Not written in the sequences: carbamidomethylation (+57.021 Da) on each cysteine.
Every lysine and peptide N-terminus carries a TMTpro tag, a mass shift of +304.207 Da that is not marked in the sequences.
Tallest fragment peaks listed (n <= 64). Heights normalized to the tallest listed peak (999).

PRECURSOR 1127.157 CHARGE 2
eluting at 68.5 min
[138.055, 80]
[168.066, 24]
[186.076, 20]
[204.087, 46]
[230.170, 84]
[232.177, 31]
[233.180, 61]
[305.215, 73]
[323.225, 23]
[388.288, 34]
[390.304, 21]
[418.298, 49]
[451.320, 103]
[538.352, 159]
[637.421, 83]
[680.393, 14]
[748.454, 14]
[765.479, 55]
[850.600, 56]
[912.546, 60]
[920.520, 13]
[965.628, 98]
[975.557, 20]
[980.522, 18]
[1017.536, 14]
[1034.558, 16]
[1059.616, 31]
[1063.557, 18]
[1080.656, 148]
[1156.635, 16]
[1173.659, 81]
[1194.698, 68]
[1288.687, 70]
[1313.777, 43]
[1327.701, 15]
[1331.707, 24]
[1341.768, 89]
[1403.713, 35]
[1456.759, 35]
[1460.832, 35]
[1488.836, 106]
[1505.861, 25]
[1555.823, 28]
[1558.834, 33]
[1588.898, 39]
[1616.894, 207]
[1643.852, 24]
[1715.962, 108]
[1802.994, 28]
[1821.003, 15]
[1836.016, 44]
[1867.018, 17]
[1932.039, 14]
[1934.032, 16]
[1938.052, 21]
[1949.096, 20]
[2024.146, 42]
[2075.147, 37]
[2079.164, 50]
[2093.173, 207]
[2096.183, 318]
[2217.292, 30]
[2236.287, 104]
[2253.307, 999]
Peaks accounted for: 451.32 -> y1; 538.35 -> y2; 637.42 -> y3; 765.48 -> y4; 912.55 -> y5; 1059.62 -> y6; 1173.66 -> y7; 1288.69 -> y8; 1403.71 -> y9; 1836.02 -> y10; 418.30 -> b1; 850.60 -> b2; 965.63 -> b3; 1080.66 -> b4; 1194.70 -> b5; 1341.77 -> b6; 1488.84 -> b7; 1616.89 -> b8; 1715.96 -> b9; 1802.99 -> b10; 748.45 -> y4-NH3; 1156.64 -> y7-NH3; 390.30 -> a1; 1313.78 -> a6; 1460.83 -> a7; 1588.90 -> a8; 2253.31 -> precursor; 305.22 -> cleaved tag
Best hit: LKDDNFFQVSK - very strong, 99%
Mods: only the fixed ones
Chemical formula: C85[13C]21H168N18[15N]6O28
Monoisotopic mass: 2252.2987 Da
Intensity explained: 65%
Cleavages seen: 10 of 10
Protein: Riboflavin kinase (Rfk, F7FDV5)
Protein positions: 213-223
Organism: Rattus norvegicus
Measured neutral mass: 2252.299 Da
Order not shown by the fragments: none

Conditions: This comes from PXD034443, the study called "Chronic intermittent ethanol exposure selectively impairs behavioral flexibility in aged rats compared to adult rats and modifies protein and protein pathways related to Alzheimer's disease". Sample origin: Rattus norvegicus. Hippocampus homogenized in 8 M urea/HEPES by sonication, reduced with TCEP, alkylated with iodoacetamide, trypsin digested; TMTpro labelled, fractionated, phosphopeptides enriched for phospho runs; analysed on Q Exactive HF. Sample conditions: material: hippocampus; time: aged (70 weeks old at start); tmt mix: ethanol gavage and water gavage rats; fraction: 13. The enzyme used for digestion was trypsin. Data acquired on Q Exactive HF.